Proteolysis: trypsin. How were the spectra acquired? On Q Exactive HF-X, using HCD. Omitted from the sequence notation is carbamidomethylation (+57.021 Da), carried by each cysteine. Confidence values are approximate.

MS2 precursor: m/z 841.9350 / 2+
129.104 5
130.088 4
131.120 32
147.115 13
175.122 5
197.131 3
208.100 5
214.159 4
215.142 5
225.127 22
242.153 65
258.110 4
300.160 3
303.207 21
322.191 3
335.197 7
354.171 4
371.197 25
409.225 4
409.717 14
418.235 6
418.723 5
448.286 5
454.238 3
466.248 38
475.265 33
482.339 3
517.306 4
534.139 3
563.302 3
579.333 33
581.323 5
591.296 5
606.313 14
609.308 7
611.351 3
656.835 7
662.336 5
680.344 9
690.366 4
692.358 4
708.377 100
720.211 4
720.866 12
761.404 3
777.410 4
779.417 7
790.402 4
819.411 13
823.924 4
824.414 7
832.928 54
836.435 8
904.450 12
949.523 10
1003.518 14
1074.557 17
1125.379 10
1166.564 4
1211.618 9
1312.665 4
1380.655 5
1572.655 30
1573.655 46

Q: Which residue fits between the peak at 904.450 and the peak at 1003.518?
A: The separation is 99.068, consistent with valine (V) at residue mass 99.068.

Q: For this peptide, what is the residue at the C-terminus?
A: It is lysine (K).

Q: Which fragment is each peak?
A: 147.12 = y1, 303.21 = y3, 418.24 = y4, 517.31 = y5, 790.40 = y8, 904.45 = y9, 1003.52 = y10, 1074.56 = y11, 1211.62 = y12, 606.31 = y12^2, 1312.67 = y13, 656.84 = y13^2, 692.36 = y14^2, 720.87 = y15^2, 777.41 = y16^2, 300.16 = b3, 371.20 = b4, 609.31 = b6, 680.34 = b7, 779.42 = b8, 1166.56 = b12, 1380.66 = b14, 129.10 = y1-18, 130.09 = y1-17, 225.13 = b2-18, 454.24 = b5-18, 591.30 = b6-18, 662.34 = b7-18, 761.40 = b8-18, 215.14 = a2, 832.93 = parent-18^2, 242.15 = LGA internal, 409.23 = THAV internal

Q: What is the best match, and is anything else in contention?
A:
1. ELGATHAVNSGEVDGVK (near certain)

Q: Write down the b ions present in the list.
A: b3, b4, b6, b7, b8, b12 and b14.